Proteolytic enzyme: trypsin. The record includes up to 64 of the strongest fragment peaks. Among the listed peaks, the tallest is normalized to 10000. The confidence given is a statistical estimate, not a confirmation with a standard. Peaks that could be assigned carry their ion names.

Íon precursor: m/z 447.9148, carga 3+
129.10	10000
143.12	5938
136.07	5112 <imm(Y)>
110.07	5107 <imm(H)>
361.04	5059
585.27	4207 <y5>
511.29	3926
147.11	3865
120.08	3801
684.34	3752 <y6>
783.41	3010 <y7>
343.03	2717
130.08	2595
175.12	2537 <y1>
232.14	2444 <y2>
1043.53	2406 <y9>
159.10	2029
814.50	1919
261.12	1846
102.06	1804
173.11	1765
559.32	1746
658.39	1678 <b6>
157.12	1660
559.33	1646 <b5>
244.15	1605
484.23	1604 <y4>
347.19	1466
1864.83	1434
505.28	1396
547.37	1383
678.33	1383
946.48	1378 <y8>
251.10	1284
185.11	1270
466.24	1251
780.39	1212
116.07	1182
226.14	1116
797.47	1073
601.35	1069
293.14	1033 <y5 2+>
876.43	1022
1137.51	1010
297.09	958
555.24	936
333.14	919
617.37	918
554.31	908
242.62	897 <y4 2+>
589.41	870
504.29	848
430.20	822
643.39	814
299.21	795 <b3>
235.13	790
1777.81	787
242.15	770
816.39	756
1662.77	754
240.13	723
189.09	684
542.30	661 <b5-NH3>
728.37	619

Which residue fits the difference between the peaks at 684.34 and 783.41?
The gap is 99.07, which matches valine (V), residue mass 99.07.

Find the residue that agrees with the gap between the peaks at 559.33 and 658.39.
For a gap of 99.06, the match is valine (V), with residue mass 99.07.

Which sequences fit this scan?
KGIPYVVTHDGR - confident